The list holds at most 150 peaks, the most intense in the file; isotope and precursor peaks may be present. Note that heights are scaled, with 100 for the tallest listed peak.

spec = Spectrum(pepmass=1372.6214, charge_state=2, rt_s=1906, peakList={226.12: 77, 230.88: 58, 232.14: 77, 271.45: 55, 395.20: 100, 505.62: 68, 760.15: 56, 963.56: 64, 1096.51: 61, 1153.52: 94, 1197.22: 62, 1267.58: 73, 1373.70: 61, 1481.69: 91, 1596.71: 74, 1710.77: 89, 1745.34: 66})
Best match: IIPQFM(+15.99)C(+57.02)QGGDITNGNGSGGESIYGR - probable
Mods: oxidation on M6 and carbamidomethylation on C7; Precursor error: -1.7 ppm; Explained intensity: 54%; Bonds covered: 8 of 25; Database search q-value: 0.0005; Precursor neutral mass: 2743.228 Da
Annotation:
- y2, 232.14
- y3, 395.20
- y11, 1096.51
- y12, 1153.52
- y13, 1267.58
- y15, 1481.69
- y16, 1596.71
- y18, 1710.77

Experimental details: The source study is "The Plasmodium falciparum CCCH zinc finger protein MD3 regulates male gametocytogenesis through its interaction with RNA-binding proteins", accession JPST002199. The sample: organism: Plasmodium falciparum. The digestion used trypsin. The peptide ions were fragmented by HCD.